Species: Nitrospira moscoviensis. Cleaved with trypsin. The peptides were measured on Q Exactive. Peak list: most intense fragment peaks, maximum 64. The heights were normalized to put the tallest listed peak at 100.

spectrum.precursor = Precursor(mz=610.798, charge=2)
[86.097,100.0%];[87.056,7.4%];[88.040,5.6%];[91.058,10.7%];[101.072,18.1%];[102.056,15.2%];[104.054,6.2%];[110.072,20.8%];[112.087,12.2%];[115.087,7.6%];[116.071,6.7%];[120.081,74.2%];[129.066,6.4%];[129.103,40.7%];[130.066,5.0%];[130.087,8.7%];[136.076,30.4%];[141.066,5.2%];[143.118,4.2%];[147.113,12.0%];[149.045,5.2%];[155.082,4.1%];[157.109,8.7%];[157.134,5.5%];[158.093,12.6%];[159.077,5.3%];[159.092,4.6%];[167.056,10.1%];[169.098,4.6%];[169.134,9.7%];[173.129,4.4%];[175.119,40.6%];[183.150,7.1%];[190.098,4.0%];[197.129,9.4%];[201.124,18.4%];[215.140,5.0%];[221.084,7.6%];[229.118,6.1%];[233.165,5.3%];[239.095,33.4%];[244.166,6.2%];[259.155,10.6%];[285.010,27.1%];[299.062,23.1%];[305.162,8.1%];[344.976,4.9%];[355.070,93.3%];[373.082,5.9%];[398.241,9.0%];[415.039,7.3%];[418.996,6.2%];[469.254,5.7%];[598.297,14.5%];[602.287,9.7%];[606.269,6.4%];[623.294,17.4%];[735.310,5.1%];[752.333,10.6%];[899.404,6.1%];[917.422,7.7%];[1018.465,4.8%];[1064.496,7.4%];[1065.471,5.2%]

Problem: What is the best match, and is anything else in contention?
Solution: RFFGDEFFR (confidence 0.99)

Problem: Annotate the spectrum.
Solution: [(120.081, "imm. F"), (175.119, "y(1)"), (623.294, "b(5)"), (102.056, "imm. E"), (598.297, "y(4)"), (158.093, "y(1)-17"), (112.087, "imm. R-17"), (752.333, "b(6)"), (602.287, "p-17^2+"), (157.109, "y(1)-18"), (305.162, "y(2)-17"), (917.422, "y(7)"), (1064.496, "y(8)"), (606.269, "b(5)-17"), (899.404, "b(7)"), (469.254, "y(3)"), (88.040, "imm. D"), (735.310, "b(6)-17")]

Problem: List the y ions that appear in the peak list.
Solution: y1, y3, y4, y7 and y8.

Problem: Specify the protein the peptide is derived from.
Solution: Putative periplasmic serine endoprotease DegP-like (NITMOv2_3472, A0A0K2GG75), residues 111 to 119.